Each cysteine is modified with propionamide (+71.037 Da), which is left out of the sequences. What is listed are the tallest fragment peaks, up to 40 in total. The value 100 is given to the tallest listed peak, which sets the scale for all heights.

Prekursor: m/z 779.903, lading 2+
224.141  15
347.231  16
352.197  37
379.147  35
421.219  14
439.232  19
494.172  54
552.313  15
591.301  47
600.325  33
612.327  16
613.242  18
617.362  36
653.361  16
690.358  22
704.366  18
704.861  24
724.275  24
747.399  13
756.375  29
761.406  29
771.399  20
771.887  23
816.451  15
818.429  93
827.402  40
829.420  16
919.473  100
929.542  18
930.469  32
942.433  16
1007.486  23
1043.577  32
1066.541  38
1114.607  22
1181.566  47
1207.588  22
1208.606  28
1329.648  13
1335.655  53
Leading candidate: unidentified

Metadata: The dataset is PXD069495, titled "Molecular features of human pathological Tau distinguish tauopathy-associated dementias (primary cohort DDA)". The sample was prepared from Homo sapiens. Experimental condition: material: cerebral cortex; clinical group: Alzheimer disease; extract: sarkosyl-insoluble fraction. Enzyme: trypsin. Data were collected on timsTOF Pro.